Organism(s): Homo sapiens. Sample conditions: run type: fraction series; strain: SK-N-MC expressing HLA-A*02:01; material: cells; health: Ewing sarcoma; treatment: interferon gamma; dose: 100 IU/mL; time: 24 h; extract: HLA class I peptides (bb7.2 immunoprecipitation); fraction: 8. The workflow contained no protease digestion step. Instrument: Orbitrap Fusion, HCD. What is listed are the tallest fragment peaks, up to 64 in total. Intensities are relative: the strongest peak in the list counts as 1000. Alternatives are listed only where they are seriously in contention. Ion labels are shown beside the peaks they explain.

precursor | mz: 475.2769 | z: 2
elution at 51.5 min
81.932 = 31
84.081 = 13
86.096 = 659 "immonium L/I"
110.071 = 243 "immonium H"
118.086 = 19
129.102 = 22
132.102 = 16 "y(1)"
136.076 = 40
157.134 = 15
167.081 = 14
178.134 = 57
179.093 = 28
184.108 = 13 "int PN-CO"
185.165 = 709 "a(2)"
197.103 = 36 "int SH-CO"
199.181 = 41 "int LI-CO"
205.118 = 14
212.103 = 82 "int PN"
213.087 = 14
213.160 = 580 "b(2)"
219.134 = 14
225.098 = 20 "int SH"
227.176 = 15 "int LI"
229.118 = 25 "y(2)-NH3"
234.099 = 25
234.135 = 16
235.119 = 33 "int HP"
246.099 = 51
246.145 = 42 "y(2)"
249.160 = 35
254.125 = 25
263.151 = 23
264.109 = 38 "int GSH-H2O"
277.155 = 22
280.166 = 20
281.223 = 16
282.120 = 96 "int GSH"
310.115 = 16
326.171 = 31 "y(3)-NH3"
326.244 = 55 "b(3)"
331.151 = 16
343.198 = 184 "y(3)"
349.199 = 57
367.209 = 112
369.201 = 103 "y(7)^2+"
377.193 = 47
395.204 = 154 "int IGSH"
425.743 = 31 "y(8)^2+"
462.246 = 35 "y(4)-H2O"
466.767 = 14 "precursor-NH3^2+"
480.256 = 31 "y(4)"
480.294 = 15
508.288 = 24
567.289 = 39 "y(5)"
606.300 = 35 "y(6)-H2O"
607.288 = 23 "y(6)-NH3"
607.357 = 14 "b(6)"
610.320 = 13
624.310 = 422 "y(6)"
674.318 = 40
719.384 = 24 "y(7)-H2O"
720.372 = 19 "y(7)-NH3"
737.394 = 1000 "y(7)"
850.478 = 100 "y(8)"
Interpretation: VLIGSHPNL
Est. probability: 99%
Other possibilities: none
Mods: none; Mass error: -0.0 ppm; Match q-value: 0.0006; Source protein: Oxidative stress-induced growth inhibitor 2 (OSGIN2, Q9Y236); Location: 411-419